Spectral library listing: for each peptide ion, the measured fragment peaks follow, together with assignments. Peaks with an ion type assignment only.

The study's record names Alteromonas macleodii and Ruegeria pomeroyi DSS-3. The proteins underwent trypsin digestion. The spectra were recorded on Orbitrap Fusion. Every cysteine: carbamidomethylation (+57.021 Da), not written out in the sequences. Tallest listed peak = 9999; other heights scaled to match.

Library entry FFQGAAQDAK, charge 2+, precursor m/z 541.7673
| 200.103 | 1169 | (int GAA)
| 218.150 | 4252 | (y2)
| 267.149 | 9999 | (a2)
| 295.144 | 1679 | (b2)
| 315.129 | 2410 | (int AQD)
| 315.165 | 1334 | (y3-H2O)
| 328.161 | 1211 | (int QGAA)
| 333.178 | 2457 | (y3)
| 385.693 | 1658 | (y8-H2O++)
| 444.211 | 1195 | (y4-NH3)
| 461.242 | 1341 | (y4)
| 532.278 | 4104 | (y5)
| 660.329 | 7919 | (y7)
| 771.365 | 4542 | (y8-NH3)
| 788.393 | 1883 | (y8)
P(correct): 99%